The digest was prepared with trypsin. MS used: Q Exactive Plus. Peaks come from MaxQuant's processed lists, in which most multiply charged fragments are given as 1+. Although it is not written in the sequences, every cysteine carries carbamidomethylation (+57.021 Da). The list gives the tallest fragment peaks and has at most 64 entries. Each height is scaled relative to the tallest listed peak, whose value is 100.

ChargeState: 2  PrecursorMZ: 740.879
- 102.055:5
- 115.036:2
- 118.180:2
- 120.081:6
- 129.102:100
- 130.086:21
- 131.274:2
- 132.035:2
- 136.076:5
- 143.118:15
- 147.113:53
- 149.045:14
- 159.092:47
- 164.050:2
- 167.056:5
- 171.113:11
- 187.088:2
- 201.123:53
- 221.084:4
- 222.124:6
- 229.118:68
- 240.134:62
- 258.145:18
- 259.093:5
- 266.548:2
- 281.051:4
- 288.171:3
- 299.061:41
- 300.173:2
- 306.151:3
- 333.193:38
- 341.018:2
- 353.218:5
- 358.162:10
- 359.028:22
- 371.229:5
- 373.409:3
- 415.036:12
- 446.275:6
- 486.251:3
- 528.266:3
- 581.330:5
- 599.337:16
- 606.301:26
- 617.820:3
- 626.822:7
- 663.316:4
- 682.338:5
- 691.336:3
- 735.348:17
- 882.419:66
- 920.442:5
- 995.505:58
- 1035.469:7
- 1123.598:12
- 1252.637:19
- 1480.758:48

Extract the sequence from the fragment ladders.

Neutral mass 1479.743 Da (precursor m/z 740.879, 2+).

The y ladder begins at 19.018 (water plus a proton) and is read from the C-terminus:
y1 147.113: +128.095 = K
y2 333.193: +186.080 = W
y3 446.275: +113.082 = L/I
y4 606.301: +160.026 = C(+57.02)
y5 735.348: +129.047 = E
y6 882.419: +147.071 = F
y7 995.505: +113.086 = L/I
y8 1123.598: +128.093 = K
y9 1252.637: +129.039 = E
Final y -> MH+: 228.11 = a mass that would fit D + L/I, or E + V

b ions read from the N-terminal end; the starting point is a proton (1.007):
b2 229.118: +228.111 = a mass that would fit D + L/I, or E + V, or M + P
b3 358.162: +129.044 = E
b4 486.251: +128.089 = K
b5 599.337: +113.086 = L/I
b 1035.469: +436.132 = an open gap
The whole peptide (MH+ - H2O) lies 427.27 above the last b ion, matching an open gap

What the steps support is <gap 228.111>EKLFECLWK; they leave the rest open. Any L could be I.

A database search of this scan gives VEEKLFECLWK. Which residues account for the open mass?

VE accounts for the 228.111 gap (calc. 228.111).
Total: 1479.743 Da calculated, 1479.743 Da from the precursor.

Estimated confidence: confident, 99%
Assigned peaks: [(147.113, "y1 +K"), (333.193, "y2 +W"), (446.275, "y3 +L"), (606.301, "y4 +C"), (735.348, "y5 +E"), (882.419, "y6 +F"), (995.505, "y7 +L"), (1123.598, "y8 +K"), (1252.637, "y9 +E"), (626.822, "y9++"), (691.336, "y10++ +E"), (229.118, "b2 +VE"), (358.162, "b3 +E"), (486.251, "b4 +K"), (599.337, "b5 +L"), (300.173, "b5++"), (1035.469, "b8 +FEC"), (129.102, "y1-H2O"), (130.086, "y1-NH3"), (617.820, "y9-H2O++"), (682.338, "y10-H2O++"), (581.330, "b5-H2O"), (201.123, "a2"), (240.134, "int(EK-H2O)"), (258.145, "int(EK)"), (259.093, "int(EE)"), (353.218, "int(EKL-H2O)"), (371.229, "int(EKL)"), (102.055, "E immonium"), (120.081, "F immonium"), (159.092, "W immonium")]